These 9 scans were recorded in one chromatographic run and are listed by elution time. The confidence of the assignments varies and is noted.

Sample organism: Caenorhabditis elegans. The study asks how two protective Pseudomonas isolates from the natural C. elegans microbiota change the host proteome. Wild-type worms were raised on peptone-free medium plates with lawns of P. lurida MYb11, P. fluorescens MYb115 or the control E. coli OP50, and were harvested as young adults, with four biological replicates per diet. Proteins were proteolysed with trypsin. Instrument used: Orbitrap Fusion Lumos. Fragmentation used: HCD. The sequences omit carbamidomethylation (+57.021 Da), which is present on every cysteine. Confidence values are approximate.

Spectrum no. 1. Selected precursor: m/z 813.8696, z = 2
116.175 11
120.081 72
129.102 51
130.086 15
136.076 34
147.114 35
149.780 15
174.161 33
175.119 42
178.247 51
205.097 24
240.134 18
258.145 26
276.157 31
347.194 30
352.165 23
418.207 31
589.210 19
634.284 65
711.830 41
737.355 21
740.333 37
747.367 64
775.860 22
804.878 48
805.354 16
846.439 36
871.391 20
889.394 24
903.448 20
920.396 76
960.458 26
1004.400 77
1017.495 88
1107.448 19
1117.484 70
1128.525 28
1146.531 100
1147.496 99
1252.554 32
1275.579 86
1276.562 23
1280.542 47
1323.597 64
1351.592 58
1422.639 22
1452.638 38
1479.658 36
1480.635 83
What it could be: {"FGFEEGSVELYAEK + a sodium ion in place of a proton (+21.982 Da) (site open)": 0.90}
Source protein: Small ribosomal subunit protein uS3 (rps-3, P48152) | Protein's organism: Caenorhabditis elegans
What each peak is: [(120.081, "F immonium"), (129.102, "y_1-H2O"), (130.086, "y_1-NH3"), (136.076, "Y immonium"), (147.114, "y_1"), (205.097, "b_2"), (258.145, "y_2-H2O"), (276.157, "y_2"), (347.194, "y_3"), (352.165, "b_3"), (711.830, "y_12²⁺"), (740.333, "y_13²⁺"), (804.878, "precursor-H2O²⁺"), (805.354, "precursor-NH3²⁺"), (960.458, "y_8"), (1004.400, "b_9"), (1017.495, "y_9"), (1117.484, "b_10"), (1128.525, "y_10-H2O"), (1146.531, "y_10"), (1252.554, "a_11"), (1275.579, "y_11"), (1280.542, "b_11"), (1323.597, "a_12"), (1351.592, "b_12"), (1422.639, "y_12"), (1452.638, "a_13"), (1479.658, "y_13"), (1480.635, "b_13")]

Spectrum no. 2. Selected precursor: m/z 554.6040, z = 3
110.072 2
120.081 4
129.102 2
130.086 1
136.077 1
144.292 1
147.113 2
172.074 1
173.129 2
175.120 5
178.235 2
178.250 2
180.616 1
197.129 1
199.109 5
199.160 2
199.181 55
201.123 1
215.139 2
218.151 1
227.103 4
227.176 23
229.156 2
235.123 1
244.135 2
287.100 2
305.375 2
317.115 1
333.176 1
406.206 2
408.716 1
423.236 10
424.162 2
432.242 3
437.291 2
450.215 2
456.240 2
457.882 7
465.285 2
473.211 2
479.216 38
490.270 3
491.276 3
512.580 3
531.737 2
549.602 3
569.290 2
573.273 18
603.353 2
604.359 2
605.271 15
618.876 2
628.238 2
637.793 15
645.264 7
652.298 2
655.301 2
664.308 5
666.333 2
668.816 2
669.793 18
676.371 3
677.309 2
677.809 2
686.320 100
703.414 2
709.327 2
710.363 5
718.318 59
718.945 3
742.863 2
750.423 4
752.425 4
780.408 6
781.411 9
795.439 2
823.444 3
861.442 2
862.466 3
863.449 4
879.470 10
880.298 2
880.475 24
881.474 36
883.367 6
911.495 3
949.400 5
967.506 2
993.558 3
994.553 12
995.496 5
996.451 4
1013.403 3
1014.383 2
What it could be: {"IIPEFM(ox)IQGGDFTR with a sodium ion in place of a proton (+21.982 Da) (unlocalised)": 0.30}
What each peak is: [(120.081, "F immonium"), (175.120, "y_1"), (199.181, "a_2"), (227.176, "b_2"), (406.206, "y_3-NH3"), (423.236, "y_3"), (479.216, "y_12³⁺"), (531.737, "y_9²⁺"), (573.273, "y_10-CH4SO²⁺"), (605.271, "y_10²⁺"), (637.793, "y_11-CH4SO²⁺"), (669.793, "y_11²⁺"), (686.320, "y_12-CH4SO²⁺"), (718.318, "y_12²⁺")]

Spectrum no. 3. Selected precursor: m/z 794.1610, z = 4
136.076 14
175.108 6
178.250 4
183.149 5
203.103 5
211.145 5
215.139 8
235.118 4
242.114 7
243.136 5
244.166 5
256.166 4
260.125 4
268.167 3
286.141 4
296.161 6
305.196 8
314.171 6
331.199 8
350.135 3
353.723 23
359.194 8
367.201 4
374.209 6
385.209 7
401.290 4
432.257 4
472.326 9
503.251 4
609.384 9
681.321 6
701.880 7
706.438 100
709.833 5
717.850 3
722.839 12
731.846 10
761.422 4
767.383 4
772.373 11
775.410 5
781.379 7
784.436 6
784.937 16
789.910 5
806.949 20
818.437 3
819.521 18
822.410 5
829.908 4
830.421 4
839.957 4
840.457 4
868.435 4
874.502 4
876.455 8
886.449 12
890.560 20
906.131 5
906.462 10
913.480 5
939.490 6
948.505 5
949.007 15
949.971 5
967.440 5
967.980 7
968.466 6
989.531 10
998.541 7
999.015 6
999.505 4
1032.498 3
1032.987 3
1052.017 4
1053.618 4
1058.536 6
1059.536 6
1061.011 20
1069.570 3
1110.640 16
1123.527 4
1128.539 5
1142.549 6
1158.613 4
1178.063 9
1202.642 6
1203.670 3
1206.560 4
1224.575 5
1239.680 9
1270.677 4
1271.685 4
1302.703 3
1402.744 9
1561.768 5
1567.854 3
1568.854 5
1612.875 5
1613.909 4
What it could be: {"TTGVVLDSGDGVTHTVPIYEGYALPHAILR + a sodium ion in place of a proton (+21.982 Da) (site open)": 0.90}
What each peak is: [(136.076, "Y immonium"), (175.108, "a_2"), (183.149, "int PI-CO"), (203.103, "b_2"), (211.145, "int PI"), (235.118, "int PH"), (242.114, "b_3-H2O"), (256.166, "int GVV"), (260.125, "b_3"), (305.196, "y_5²⁺"), (331.199, "a_4"), (350.135, "int YEG"), (353.723, "y_6²⁺"), (359.194, "b_4"), (374.209, "int PIY"), (401.290, "y_3"), (472.326, "y_4"), (503.251, "int PIYE"), (609.384, "y_5"), (681.321, "b_14²⁺"), (701.880, "y_12²⁺"), (706.438, "y_6"), (722.839, "b_15-H2O²⁺"), (731.846, "b_15²⁺"), (772.373, "b_16-H2O²⁺"), (781.379, "b_16²⁺"), (789.910, "precursor-NH3⁴⁺"), (806.949, "y_14²⁺"), (819.521, "y_7"), (829.908, "b_17²⁺"), (830.421, "b_9"), (868.435, "y_24³⁺"), (886.449, "b_18²⁺"), (890.560, "y_8"), (906.131, "y_25³⁺"), (906.462, "y_25³⁺ isotope"), (967.440, "b_10"), (967.980, "b_19²⁺"), (1032.498, "b_20²⁺"), (1053.618, "y_9"), (1061.011, "b_21²⁺"), (1110.640, "y_10"), (1123.527, "b_12"), (1142.549, "b_22²⁺"), (1178.063, "b_23²⁺"), (1206.560, "b_13-H2O"), (1224.575, "b_13"), (1239.680, "y_11"), (1402.744, "y_12"), (1612.875, "y_14")]

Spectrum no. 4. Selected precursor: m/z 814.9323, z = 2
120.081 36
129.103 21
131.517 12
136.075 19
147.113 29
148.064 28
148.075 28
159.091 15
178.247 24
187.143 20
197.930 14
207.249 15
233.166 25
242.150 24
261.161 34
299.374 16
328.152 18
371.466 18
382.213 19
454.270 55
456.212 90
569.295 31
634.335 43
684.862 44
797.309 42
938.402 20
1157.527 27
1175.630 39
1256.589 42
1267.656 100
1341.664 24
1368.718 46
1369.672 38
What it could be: {"IFTPEEISSMVLLK + a sodium ion in place of a proton (+21.982 Da) (site open)": 0.40}
What each peak is: [(120.081, "F immonium"), (129.103, "y_1-H2O"), (147.113, "y_1"), (233.166, "a_2"), (261.161, "b_2"), (634.335, "y_11²⁺"), (684.862, "y_12²⁺"), (1157.527, "b_10"), (1256.589, "b_11"), (1267.656, "y_11"), (1368.718, "y_12"), (1369.672, "b_12")]

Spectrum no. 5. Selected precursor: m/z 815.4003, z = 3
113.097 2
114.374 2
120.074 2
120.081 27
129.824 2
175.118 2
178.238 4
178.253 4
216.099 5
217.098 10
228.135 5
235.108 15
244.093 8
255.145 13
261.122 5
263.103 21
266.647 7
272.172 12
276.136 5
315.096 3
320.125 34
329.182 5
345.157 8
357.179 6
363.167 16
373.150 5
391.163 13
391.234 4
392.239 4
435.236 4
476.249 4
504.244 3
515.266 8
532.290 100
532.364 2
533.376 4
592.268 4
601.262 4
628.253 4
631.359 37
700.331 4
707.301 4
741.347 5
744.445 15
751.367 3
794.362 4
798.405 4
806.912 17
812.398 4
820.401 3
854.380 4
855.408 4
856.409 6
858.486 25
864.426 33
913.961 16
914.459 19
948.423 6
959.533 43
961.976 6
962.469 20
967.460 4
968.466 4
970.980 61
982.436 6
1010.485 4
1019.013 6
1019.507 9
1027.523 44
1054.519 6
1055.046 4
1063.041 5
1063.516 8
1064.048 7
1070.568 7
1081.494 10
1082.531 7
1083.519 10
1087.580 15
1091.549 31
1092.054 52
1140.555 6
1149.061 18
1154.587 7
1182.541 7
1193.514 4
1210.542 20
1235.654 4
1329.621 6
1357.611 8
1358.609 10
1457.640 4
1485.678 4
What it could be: {"FDGALNVDLNEFQTNLVPYPR with a sodium ion in place of a proton (+21.982 Da); the site is not settled": 0.90}
What each peak is: [(120.081, "F immonium"), (175.118, "y_1"), (216.099, "int TN"), (228.135, "int LN"), (235.108, "a_2"), (244.093, "int NE"), (255.145, "y_2-NH3"), (261.122, "int PY"), (263.103, "b_2"), (266.647, "y_4²⁺"), (272.172, "y_2"), (276.136, "int FQ"), (320.125, "b_3"), (329.182, "int TNL"), (357.179, "int LNE"), (363.167, "a_4"), (373.150, "b_4-H2O"), (391.163, "b_4"), (435.236, "y_3"), (476.249, "a_5"), (504.244, "b_5"), (515.266, "y_4-NH3"), (532.290, "y_4"), (601.262, "b_6-NH3"), (631.359, "y_5"), (700.331, "b_7-NH3"), (744.445, "y_6"), (858.486, "y_7"), (864.426, "y_14²⁺"), (913.961, "y_15²⁺"), (914.459, "y_15²⁺ isotope"), (959.533, "y_8"), (961.976, "y_16-H2O²⁺"), (962.469, "y_16-NH3²⁺"), (967.460, "b_9"), (968.466, "b_9 isotope"), (970.980, "y_16²⁺"), (1019.013, "y_17-NH3²⁺"), (1019.507, "y_17-NH3²⁺ isotope"), (1027.523, "y_17²⁺"), (1054.519, "y_18-NH3²⁺"), (1063.041, "y_18²⁺"), (1070.568, "y_9-NH3"), (1081.494, "b_10"), (1091.549, "y_19²⁺"), (1092.054, "y_19²⁺ isotope"), (1140.555, "y_20-NH3²⁺"), (1149.061, "y_20²⁺"), (1182.541, "a_11"), (1193.514, "b_11-NH3"), (1210.542, "b_11"), (1329.621, "a_12"), (1357.611, "b_12"), (1358.609, "b_12 isotope"), (1485.678, "b_13")]

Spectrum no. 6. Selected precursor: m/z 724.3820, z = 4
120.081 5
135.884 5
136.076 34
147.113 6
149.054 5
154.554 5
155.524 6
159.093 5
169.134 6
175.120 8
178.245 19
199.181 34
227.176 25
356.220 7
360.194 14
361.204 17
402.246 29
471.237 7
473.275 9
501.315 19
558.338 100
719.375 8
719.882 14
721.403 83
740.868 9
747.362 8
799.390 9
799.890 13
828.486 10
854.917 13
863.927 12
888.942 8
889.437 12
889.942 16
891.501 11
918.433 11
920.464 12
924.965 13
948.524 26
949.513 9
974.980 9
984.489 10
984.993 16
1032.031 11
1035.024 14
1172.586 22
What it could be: {"LLEPVYLVEIQCPEAAVGGIYGVLNR + a sodium ion in place of a proton (+21.982 Da) (site open)": 0.90}
Source protein: Elongation factor 2 (eef-2, P29691) | Protein's organism: Caenorhabditis elegans
What each peak is: [(136.076, "Y immonium"), (175.120, "y_1"), (199.181, "a_2"), (227.176, "b_2"), (356.220, "b_3"), (360.194, "int PVY"), (361.204, "y_6²⁺"), (402.246, "y_3"), (473.275, "int PVYL"), (501.315, "y_4"), (558.338, "y_5"), (719.375, "y_14²⁺"), (719.882, "precursor-H2O⁴⁺"), (721.403, "y_6"), (799.390, "y_15²⁺"), (799.890, "y_15²⁺ isotope"), (828.486, "b_7"), (854.917, "y_16-NH3²⁺"), (891.501, "y_8"), (948.524, "y_9"), (984.489, "y_18²⁺"), (984.993, "y_18²⁺ isotope")]

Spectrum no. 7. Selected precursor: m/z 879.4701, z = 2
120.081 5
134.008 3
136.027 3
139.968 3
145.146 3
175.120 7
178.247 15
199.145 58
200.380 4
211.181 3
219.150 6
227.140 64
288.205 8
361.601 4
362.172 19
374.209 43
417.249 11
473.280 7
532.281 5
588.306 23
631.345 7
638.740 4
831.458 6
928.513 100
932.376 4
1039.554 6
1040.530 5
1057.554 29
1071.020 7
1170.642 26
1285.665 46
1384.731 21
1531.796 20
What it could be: {"(+26)-SIFVDLEPTVVDEIR": 0.85}
Modified residues: an acetaldehyde adduct on the N-terminus | Backbone bonds with an ion: 12 of 14 | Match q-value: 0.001
What each peak is: [(120.081, "F immonium"), (175.120, "y_1"), (199.145, "a_2"), (227.140, "b_2"), (288.205, "y_2"), (362.172, "int FVD"), (374.209, "b_3"), (417.249, "y_3"), (473.280, "b_4"), (532.281, "y_4"), (588.306, "b_5"), (631.345, "y_5"), (831.458, "y_7"), (928.513, "y_8"), (1039.554, "y_9-H2O"), (1040.530, "y_9-NH3"), (1057.554, "y_9"), (1170.642, "y_10"), (1285.665, "y_11"), (1384.731, "y_12"), (1531.796, "y_13")]

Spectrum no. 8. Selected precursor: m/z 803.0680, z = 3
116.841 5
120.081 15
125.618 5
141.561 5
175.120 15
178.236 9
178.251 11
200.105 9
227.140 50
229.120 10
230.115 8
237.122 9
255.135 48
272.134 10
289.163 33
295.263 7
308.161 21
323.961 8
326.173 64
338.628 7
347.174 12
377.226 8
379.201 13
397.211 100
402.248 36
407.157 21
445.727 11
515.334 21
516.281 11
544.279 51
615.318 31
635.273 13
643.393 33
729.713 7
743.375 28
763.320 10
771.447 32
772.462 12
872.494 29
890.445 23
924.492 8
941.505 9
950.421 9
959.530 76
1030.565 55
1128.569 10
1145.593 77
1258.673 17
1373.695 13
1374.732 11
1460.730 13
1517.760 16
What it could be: {"(+26)-EVAAFAQFGSDLDASTQQLLNR": 0.90}
Modified residues: an acetaldehyde adduct on the N-terminus | Backbone bonds with an ion: 20 of 21 | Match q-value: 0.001 | Source protein: ATP synthase subunit alpha, mitochondrial (atp-1, Q9XXK1) | Protein's organism: Caenorhabditis elegans
What each peak is: [(120.081, "F immonium"), (175.120, "y_1"), (200.105, "int AQ"), (227.140, "a_2"), (229.120, "int DL"), (230.115, "int TQ"), (237.122, "b_2-H2O"), (255.135, "b_2"), (272.134, "y_2-NH3"), (289.163, "y_2"), (308.161, "b_3-H2O"), (326.173, "b_3"), (347.174, "int FAQ"), (379.201, "b_4-H2O"), (397.211, "b_4"), (402.248, "y_3"), (407.157, "int FGSD"), (515.334, "y_4"), (516.281, "a_5"), (544.279, "b_5"), (615.318, "b_6"), (643.393, "y_5"), (743.375, "b_7"), (771.447, "y_6"), (872.494, "y_7"), (890.445, "b_8"), (959.530, "y_8"), (1030.565, "y_9"), (1128.569, "y_10-NH3"), (1145.593, "y_10"), (1258.673, "y_11"), (1373.695, "y_12"), (1460.730, "y_13"), (1517.760, "y_14")]

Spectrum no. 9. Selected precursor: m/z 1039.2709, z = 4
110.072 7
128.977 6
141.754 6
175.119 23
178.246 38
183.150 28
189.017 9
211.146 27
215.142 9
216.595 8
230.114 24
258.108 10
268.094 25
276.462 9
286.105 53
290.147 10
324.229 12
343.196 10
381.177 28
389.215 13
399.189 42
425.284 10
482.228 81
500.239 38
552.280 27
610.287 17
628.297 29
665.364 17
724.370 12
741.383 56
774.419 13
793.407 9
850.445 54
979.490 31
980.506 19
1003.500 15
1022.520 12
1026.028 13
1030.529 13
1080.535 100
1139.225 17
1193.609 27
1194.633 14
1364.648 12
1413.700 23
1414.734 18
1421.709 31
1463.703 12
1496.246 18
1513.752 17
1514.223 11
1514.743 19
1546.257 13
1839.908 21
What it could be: {"(+26)-DGSITQIPILTM(ox)PNDDITHPIPDLTGYITEGQIYVDR": 0.80, "(+26)-DGSITQIP(ox)ILTMPNDDITHPIPDLTGYITEGQIYVDR": 0.05}
Source protein: V-type proton ATPase subunit B 1 (vha-12, Q19626) | Protein's organism: Caenorhabditis elegans
What each peak is under the best match: [(110.072, "H immonium"), (175.119, "y_1"), (183.150, "int IP-CO"), (211.146, "int IP"), (215.142, "int IT"), (230.114, "int TQ"), (258.108, "a_3"), (268.094, "b_3-H2O"), (286.105, "b_3"), (290.147, "y_2"), (324.229, "int IPI"), (343.196, "int ITQ"), (381.177, "b_4-H2O"), (389.215, "y_3"), (399.189, "b_4"), (482.228, "b_5-H2O"), (500.239, "b_5"), (552.280, "y_4"), (610.287, "b_6-H2O"), (628.297, "b_6"), (665.364, "y_5"), (741.383, "b_7"), (850.445, "y_7"), (979.490, "y_8"), (1080.535, "y_9"), (1193.609, "y_10"), (1364.648, "y_24-NH3²⁺"), (1413.700, "y_12"), (1421.709, "y_25²⁺"), (1514.743, "y_13"), (1839.908, "y_16")]